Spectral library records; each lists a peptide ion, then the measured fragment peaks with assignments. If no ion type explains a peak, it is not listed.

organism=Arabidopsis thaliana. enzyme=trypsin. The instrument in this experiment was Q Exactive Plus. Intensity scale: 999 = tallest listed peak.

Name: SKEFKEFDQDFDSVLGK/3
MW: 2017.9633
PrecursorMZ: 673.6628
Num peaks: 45
147.113 284 y1
171.113 105 LG internal
186.123 303 y2-H2O
187.108 435 y2-NH3
198.124 128 b2-H2O
199.108 98 b2-NH3
204.134 999 y2
216.134 538 b2
235.107 193 FD-CO internal
244.093 123 DQ internal
263.102 118 FD internal
276.171 106 FK internal
284.124 77 DSV-H2O internal
302.135 76 DSV internal
317.218 710 y3
327.167 129 b3-H2O
345.176 275 b3
387.204 83 KEF-H2O internal
405.213 120 KEF internal
416.287 93 y4
449.201 152 FDSV internal
492.243 138 b4
503.319 383 y5
506.244 112 b8(2+)
534.259 99 EFKE internal
618.344 447 y6
620.340 99 b5
627.788 109 b10(2+)
731.373 82 b6-H2O
749.385 92 b6
764.373 157 y13(2+)
765.413 412 y7
829.389 109 y14-NH3(2+)
837.904 94 y14(2+)
880.442 502 y8
893.416 115 y15-H2O(2+)
896.455 77 b7
902.418 184 y15(2+)
902.925 221 y15(2+) M+1
1008.500 160 y9
1011.472 154 b8
1123.529 219 y10
1254.563 80 b10
1270.597 201 y11
1399.635 156 y12
Estimated probability: 0.99

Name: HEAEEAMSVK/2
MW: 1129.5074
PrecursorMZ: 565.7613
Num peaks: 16
84.081 491 imm K-NH3
102.056 97 imm E
104.053 118 imm M
110.072 999 imm H
129.102 548 y1-H2O
130.087 332 y1-NH3
147.113 505 y1
239.114 303 a2
246.182 110 y2
249.097 115 b2-H2O
267.109 370 b2
333.214 220 y3
667.262 162 b6
798.315 157 b7
864.408 354 y8
993.447 178 y9
Estimated probability: 0.99